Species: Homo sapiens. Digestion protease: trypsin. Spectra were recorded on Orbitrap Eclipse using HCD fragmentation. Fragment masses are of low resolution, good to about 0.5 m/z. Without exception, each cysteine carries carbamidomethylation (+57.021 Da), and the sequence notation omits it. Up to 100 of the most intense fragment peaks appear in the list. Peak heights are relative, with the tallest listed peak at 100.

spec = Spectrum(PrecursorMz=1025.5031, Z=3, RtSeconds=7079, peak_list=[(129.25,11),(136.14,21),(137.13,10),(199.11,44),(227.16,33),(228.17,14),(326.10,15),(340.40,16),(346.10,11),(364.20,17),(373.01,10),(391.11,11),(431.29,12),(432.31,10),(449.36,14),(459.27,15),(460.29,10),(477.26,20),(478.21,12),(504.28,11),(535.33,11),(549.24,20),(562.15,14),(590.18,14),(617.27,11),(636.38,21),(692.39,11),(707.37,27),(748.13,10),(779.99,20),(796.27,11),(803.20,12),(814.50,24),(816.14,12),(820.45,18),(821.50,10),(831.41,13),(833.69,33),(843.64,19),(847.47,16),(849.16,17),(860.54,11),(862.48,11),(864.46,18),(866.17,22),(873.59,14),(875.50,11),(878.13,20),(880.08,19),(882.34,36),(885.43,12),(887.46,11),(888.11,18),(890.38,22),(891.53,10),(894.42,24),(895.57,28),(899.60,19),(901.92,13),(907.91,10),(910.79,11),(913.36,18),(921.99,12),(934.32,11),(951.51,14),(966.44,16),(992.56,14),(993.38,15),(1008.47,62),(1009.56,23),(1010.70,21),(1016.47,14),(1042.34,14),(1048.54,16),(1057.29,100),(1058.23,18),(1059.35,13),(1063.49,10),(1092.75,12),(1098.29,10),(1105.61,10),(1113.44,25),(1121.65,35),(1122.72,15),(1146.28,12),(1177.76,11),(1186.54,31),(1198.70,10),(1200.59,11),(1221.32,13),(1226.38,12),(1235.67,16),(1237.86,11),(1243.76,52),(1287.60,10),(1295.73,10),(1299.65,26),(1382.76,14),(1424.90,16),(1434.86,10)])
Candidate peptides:
#1 LLSYINEEPLDANGYFNLGMLAMDDKK: very strong
Mods: none; Elemental formula: C137H212N32O44S2; Error: +3.2 ppm; Intensity explained: 34%; Backbone bonds with an ion: 13 of 26; Protein match: Protein O-mannosyl-transferase TMTC3 (TMTC3, Q6ZXV5); Taxon: Homo sapiens
Assigned peaks:
- y19²⁺, 1057.29
- y9, 1008.47
- a2, 199.11
- y10, 1121.65
- b2, 227.16
- y21²⁺, 1186.54
- y6, 707.37
- y23²⁺, 1299.65
- y16²⁺, 894.42
- y9+i, 1009.56
- immonium Y, 136.14
- y5, 636.38
- b4, 477.26
- y7, 820.45
- y11, 1235.67
- y25²⁺, 1424.90
- y10+i, 1122.72
- b4-H2O, 459.27
- y12, 1382.76
- y8, 951.51
- y7+i, 821.50
- b11, 1287.60